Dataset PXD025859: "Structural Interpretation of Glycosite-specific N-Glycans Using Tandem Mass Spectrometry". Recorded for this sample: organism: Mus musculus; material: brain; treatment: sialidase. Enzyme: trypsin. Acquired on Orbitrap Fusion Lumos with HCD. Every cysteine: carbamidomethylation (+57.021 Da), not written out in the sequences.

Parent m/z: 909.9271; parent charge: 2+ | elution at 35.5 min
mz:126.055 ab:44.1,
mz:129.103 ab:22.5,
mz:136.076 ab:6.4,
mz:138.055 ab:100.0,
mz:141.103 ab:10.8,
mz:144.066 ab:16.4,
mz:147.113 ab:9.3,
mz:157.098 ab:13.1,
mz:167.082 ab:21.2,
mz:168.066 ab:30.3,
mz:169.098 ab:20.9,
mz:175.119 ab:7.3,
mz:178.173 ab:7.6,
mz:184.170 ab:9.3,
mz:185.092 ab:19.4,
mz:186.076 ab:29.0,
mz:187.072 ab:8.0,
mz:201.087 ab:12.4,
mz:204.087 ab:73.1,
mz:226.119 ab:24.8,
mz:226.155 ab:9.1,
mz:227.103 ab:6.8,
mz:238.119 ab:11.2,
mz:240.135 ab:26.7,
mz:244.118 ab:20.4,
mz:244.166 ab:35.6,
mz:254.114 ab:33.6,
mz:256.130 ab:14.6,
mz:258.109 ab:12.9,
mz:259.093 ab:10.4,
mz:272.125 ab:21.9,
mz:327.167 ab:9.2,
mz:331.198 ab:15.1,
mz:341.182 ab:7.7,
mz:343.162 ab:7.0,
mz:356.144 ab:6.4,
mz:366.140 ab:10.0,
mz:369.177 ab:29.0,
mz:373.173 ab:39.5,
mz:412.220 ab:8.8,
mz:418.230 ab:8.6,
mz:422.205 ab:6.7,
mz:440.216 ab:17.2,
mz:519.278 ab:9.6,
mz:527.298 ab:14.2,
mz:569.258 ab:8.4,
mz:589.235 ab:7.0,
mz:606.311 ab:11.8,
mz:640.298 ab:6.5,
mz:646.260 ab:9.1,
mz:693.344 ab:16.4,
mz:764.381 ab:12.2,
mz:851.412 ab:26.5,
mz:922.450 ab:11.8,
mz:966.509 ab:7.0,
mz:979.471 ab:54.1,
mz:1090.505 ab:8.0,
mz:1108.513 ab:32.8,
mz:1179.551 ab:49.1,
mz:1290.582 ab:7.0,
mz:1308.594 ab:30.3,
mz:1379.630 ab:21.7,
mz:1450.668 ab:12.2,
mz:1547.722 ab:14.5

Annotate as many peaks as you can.
979.471 → y(11)
1179.551 → y(13)
373.173 → internal TSSP
244.166 → y(2)
254.114 → b(3)-H2O
1108.513 → y(12)
1308.594 → y(14)
369.177 → b(4)
240.135 → internal PAA
851.412 → y(9)
129.103 → y(1)-H2O
272.125 → b(3)
1379.630 → y(15)
167.082 → b(2)-H2O
169.098 → internal PA
185.092 → b(2)
440.216 → b(5)
693.344 → y(7)
331.198 → y(3)
256.130 → internal SPA
1547.722 → y(17)
157.098 → a(2)
258.109 → internal AEG
201.087 → internal AE
764.381 → y(8)
1450.668 → y(16)
606.311 → y(6)
922.450 → y(10)
238.119 → internal SPA-H2O
141.103 → internal PA-CO
519.278 → y(5)
147.113 → y(1)
327.167 → internal SPAA
226.155 → y(2)-H2O
412.220 → a(5)
418.230 → y(4)
569.258 → internal PAAEAE
1090.505 → y(12)-H2O
187.072 → internal EG
341.182 → a(4)
343.162 → internal SSPA
1290.582 → y(14)-H2O
422.205 → b(5)-H2O
640.298 → b(7)

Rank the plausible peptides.
* PSSPAAEAEGASASSTSSPK (prob. 0.99)